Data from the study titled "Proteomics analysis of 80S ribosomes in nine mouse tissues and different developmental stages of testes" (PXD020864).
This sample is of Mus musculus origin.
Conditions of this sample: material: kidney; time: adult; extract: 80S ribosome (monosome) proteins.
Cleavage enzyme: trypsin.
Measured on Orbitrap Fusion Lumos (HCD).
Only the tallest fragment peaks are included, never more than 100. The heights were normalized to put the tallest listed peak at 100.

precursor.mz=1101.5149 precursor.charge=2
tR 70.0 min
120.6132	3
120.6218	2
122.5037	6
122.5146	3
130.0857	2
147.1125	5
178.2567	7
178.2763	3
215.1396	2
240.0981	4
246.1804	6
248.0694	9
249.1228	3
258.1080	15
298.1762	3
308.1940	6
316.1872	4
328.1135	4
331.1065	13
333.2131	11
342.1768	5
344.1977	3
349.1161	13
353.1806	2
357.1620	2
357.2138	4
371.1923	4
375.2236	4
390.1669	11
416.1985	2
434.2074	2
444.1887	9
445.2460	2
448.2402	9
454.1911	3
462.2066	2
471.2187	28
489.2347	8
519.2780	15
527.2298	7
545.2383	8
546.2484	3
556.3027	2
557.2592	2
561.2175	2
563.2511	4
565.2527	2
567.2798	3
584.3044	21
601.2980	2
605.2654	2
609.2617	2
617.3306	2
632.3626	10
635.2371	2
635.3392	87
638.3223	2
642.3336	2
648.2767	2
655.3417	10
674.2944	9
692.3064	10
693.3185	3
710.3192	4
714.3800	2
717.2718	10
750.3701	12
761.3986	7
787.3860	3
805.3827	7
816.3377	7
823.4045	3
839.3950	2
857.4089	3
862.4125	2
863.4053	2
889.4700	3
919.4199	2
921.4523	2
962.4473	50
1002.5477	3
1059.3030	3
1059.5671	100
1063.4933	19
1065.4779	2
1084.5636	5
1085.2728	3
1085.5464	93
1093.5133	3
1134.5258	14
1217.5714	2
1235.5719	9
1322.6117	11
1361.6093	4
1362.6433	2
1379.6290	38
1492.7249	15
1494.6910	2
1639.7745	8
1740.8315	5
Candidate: SC[Carbamidomethyl]TLTFLGSTATPDDPYEVK [99%]
PTMs: carbamidomethylation on C2
Calculated monoisotopic mass: 2201.0198 Da
Intensity explained: 48%
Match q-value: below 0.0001
Protein: N-acyl-aromatic-L-amino acid amidohydrolase (carboxylate-forming) (Acy3, Q91XE4)
Protein positions: 72-91
Organism: Mus musculus
Measured neutral mass: 2201.015 Da
Residues whose order the peaks leave open: S1-C2, P13-D14, P16-Y17
Matched peaks:
130.0857 → y1-NH3
147.1125 → y1
215.1396 → int(TL)
246.1804 → y2
248.0694 → b2
249.1228 → int(TF)
298.1762 → int(TLT-H2O)
316.1872 → int(TLT)
328.1135 → int(PDD)
331.1065 → b3-H2O
349.1161 → b3
357.2138 → y3-H2O
371.1923 → int(TATP)
375.2236 → y3
390.1669 → int(PYE)
434.2074 → a4
444.1887 → b4-H2O
462.2066 → b4
489.2347 → int(PYEV)
545.2383 → b5-H2O
563.2511 → b5
617.3306 → y5-H2O
635.3392 → y5
692.3064 → b6-H2O
710.3192 → b6
717.2718 → int(PDDPYE)
750.3701 → y6
805.3827 → b7-H2O
823.4045 → b7
862.4125 → b8-H2O
962.4473 → y8
1063.4933 → y9
1134.5258 → y10
1217.5714 → y11-H2O
1235.5719 → y11
1322.6117 → y12
1361.6093 → y13-H2O
1379.6290 → y13
1492.7249 → y14
1639.7745 → y15
1740.8315 → y16